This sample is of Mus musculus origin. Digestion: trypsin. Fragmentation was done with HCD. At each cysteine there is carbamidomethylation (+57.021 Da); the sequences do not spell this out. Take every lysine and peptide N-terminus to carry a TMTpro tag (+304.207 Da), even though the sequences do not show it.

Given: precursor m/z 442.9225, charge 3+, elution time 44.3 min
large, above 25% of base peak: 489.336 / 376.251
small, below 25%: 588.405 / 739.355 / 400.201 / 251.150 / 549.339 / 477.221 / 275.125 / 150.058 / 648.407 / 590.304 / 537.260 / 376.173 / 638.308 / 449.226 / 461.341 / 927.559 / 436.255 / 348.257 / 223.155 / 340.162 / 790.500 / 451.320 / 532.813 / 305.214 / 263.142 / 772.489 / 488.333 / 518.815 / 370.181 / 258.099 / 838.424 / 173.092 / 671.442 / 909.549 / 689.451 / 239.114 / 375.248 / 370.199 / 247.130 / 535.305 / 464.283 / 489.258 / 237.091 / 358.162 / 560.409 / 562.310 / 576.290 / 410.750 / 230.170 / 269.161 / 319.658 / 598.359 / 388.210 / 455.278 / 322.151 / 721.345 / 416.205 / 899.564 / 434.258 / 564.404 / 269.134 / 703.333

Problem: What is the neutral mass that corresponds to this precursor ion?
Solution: 1325.746 Da, where the mass equals 3 times (m/z − 1.00728).

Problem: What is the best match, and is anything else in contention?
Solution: ALVTTHHLM, very high

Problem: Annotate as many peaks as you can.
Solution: 150.06 y1, 223.16 internal HL-CO, 239.11 internal TH, 247.13 internal HH-CO, 251.15 internal HL, 263.14 y2, 269.13 y4^2, 275.13 internal HH, 305.21 tag ion, 319.66 y5^2, 322.15 internal TTH-H2O, 340.16 internal TTH, 348.26 a1, 358.16 internal THH-H2O, 370.18 y6^2, 376.17 internal THH, 376.25 b1, 388.21 internal HHL, 400.20 y3, 455.28 b6-H2O^2, 461.34 a2, 464.28 b6^2, 477.22 internal TTHH, 489.26 internal THHL, 489.34 b2, 532.81 b7^2, 537.26 y4, 560.41 a3, 588.41 b3, 638.31 y5, 671.44 b4-H2O, 689.45 b4, 721.35 y6-H2O, 739.36 y6, 772.49 b5-H2O, 790.50 b5, 838.42 y7, 899.56 a6, 909.55 b6-H2O, 927.56 b6

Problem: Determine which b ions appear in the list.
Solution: b1, b2, b3, b4, b5, b6 and b7.

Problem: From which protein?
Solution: Clathrin coat assembly protein AP180 (Snap91, Q61548), residues 78 to 86.

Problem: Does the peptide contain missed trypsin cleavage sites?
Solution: No missed cleavages.

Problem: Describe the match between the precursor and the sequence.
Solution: The deviation from the calculated m/z of 442.9223 is +0.5 ppm.